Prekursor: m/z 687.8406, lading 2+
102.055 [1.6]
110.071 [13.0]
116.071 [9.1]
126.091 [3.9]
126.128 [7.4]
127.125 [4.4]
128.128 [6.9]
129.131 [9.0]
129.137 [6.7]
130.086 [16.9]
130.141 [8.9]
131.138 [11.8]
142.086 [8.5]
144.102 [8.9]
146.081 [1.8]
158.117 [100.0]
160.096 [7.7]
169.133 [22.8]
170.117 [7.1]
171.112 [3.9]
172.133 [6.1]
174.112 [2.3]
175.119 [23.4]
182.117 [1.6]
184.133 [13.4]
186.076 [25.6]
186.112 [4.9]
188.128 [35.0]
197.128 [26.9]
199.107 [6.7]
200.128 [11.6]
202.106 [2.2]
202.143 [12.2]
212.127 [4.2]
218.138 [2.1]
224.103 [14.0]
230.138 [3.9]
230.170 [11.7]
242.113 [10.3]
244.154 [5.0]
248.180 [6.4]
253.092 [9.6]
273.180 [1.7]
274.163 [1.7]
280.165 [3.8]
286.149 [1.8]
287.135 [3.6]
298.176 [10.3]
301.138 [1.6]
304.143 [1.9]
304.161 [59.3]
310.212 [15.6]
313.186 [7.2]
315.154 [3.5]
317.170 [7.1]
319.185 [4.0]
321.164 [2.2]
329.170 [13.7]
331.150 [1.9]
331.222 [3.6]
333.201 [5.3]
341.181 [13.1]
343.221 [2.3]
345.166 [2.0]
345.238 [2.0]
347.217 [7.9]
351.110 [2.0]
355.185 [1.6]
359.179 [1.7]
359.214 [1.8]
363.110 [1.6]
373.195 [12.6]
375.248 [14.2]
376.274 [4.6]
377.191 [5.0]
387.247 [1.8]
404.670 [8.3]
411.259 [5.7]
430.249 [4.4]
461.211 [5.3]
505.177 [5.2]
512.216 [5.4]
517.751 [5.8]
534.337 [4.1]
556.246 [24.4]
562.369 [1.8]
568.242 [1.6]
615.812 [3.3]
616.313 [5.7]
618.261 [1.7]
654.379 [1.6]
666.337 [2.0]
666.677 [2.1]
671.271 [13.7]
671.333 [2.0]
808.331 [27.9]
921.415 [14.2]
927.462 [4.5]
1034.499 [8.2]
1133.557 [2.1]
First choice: [Carbamyl]-TPVLLHDHDER (99%)
Calculated monoisotopic mass: 1373.6688 Da
Error: -1.5 ppm
Share of listed intensity explained: 32%
From protein: Aminoacylase-1 (ACY1, Q03154)
Measured neutral mass: 1373.667 Da
Order taken from the database: H8-D9
Marked peaks: 175.119 [y1 +R] | 304.161 [y2 +E] | 556.246 [y4 +HD] | 671.271 [y5 +D] | 808.331 [y6 +H] | 404.670 [y6^2] | 921.415 [y7 +L] | 461.211 [y7^2] | 1034.499 [y8 +L] | 517.751 [y8^2] | 1133.557 [y9 +V] | 615.812 [y10^2 +P] | 242.113 [b2 +[Carbamyl]-TP] | 341.181 [b3 +V] | 286.149 [y2-18] | 287.135 [y2-17] | 224.103 [b2-18] | 313.186 [a3] | 310.212 [internal PVL] | 505.177 [internal HDHD] | 102.055 [immonium E] | 110.071 [immonium H]

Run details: The sample comes from Homo sapiens. Recorded for this sample: strain: U1810; material: lung cancer cell line cells; time: 32 h after transfection; method: TMT-10plex, HiRIEF, Q Exactive. The digestion used trypsin. MS/MS fragmentation: HCD.